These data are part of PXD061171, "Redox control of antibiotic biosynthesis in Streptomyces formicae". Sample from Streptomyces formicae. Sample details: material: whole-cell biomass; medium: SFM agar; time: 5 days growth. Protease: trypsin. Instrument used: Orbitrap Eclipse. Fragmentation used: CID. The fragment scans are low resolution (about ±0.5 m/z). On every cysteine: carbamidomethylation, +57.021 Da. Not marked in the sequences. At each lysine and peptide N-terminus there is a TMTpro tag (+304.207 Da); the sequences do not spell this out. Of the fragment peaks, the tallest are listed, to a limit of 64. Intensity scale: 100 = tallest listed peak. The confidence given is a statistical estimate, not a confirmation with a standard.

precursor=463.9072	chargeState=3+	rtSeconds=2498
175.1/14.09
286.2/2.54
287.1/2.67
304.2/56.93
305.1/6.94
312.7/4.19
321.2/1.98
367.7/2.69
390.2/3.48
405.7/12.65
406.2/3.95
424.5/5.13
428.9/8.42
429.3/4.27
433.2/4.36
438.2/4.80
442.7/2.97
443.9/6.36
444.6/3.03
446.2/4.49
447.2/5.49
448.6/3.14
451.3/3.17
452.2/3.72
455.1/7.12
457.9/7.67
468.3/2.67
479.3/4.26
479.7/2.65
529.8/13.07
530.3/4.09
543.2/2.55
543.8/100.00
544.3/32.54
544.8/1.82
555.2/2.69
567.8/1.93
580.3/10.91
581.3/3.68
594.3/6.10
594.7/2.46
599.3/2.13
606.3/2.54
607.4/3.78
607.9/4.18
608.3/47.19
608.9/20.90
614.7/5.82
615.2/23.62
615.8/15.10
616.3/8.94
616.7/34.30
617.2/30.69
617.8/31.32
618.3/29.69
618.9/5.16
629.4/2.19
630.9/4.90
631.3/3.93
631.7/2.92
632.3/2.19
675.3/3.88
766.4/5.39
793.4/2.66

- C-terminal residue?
  R (arginine).

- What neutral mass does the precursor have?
  Computed: 1388.700 Da. Method: (m/z − 1.00728) × 3.

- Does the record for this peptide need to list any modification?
  No reportable modification.

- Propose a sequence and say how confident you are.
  {"YRGEFEER": "99%"}

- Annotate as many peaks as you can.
  175.1	y1
286.2	y2-H2O
304.2	y2
405.7	b4 2+
433.2	y3
468.3	b1
543.8	b6 2+
580.3	y4
581.3	y4 13C
608.3	b7 2+
766.4	y6

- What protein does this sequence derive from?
  Chaperone protein ClpB (clpB, A0A291QCB4), residues 252 to 259.

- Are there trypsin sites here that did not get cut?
  Missed cleavages: 1; C-terminal to R2.

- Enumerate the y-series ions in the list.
  y1, y2, y3, y4 and y6.

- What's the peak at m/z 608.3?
  m/z 608.3 = b7 2+; the first 7 residues (YRGEFEE), charge 2+.